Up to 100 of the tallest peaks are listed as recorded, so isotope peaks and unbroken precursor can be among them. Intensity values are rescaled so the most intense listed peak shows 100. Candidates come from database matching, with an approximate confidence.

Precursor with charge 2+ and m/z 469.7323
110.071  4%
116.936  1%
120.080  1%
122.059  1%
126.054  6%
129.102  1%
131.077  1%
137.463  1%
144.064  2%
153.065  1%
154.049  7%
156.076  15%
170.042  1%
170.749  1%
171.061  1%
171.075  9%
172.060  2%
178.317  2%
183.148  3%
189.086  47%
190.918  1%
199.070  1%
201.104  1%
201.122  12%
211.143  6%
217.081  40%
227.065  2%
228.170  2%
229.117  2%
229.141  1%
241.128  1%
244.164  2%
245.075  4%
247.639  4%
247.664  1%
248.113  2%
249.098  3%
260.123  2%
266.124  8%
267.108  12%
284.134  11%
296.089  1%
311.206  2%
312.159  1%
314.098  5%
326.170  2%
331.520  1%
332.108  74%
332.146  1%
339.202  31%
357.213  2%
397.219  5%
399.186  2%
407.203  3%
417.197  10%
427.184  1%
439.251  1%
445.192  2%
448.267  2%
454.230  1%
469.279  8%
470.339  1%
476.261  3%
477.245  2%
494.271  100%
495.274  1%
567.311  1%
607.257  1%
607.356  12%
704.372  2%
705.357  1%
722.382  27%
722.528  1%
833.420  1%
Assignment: SEDIPLQH (confidence 0.99)
Modified residues: none | Calculated mass: 937.4505 Da | Precursor mass error: -0.5 ppm | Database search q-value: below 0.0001 | Residues whose order the peaks leave open: S1-E2
Assignments: 110.071: imm(H); 156.076: y1; 183.148: int(IP-CO); 189.086: a2; 199.070: b2-H2O; 201.122: int(DI-CO); 211.143: int(IP); 217.081: b2; 227.065: int(ED-H2O); 229.117: int(DI); 245.075: int(ED); 247.639: y4 2+; 266.124: y2-H2O; 267.108: y2-NH3; 284.134: y2; 314.098: b3-H2O; 326.170: int(DIP); 332.108: b3; 339.202: int(PLQ); 397.219: y3; 417.197: a4; 427.184: b4-H2O; 439.251: int(DIPL); 445.192: b4; 476.261: y4-H2O; 477.245: y4-NH3; 494.271: y4; 495.274: y4 iso1; 607.356: y5; 704.372: y6-H2O; 705.357: y6-NH3; 722.382: y6; 833.420: y7-H2O

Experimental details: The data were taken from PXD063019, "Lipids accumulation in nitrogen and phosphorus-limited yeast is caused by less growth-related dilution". Species in the dataset: Yarrowia lipolytica and Rhodotorula toruloides. The sample: strain: IFO0880; material: cells; method: label-free data-dependent acquisition, Orbitrap Fusion Lumos. Enzyme: trypsin. Fragmentation method: HCD.